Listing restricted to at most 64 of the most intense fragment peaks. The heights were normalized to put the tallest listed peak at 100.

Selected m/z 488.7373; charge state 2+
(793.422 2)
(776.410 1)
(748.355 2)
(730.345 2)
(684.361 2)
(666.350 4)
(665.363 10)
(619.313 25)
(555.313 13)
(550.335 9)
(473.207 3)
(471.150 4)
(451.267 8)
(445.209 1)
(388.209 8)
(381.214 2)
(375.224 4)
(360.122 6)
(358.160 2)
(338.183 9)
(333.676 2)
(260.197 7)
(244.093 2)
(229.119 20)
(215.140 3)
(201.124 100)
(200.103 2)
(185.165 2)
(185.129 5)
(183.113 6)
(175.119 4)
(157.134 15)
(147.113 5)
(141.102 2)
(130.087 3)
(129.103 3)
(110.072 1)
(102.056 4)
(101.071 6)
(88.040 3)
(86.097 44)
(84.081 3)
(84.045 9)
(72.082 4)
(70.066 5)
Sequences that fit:
- DLEPM[Oxidation]DLK (prob. 99%)
Monoisotopic mass: 975.4583 Da; Error: +1.8 ppm; Explained intensity: 70%; Bond coverage: 5 of 7; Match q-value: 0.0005; Precursor neutral mass: 975.460 Da; Residues whose order the peaks leave open: D1-L2, P4-M5
Annotation:
y1	147.113
y2	260.197
y3	375.224
y5	619.313
y6	748.355
b2	229.119
b3	358.160
y1-H2O	129.103
y1-NH3	130.087
y5-CH4SO	555.313
y6-CH4SO	684.361
y6-H2O	730.345
a1	88.040
a2	201.124
int(PM[Oxidation]D)	360.122
int(PM[Oxidation]DL)	473.207
immonium P	70.066
immonium E-H2O	84.045
immonium K-NH3	84.081
immonium L/I	86.097
immonium E	102.056
Another precursor seems to contribute: LAQDVIYR/2 at m/z 489.27, with y1 175.119, b2 185.129, y2 338.183, y3 451.267, y4 550.335, y5 665.363, y6 793.422

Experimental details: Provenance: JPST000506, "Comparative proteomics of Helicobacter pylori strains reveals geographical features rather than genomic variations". The sample: organism: Helicobacter pylori. Proteolysis: trypsin.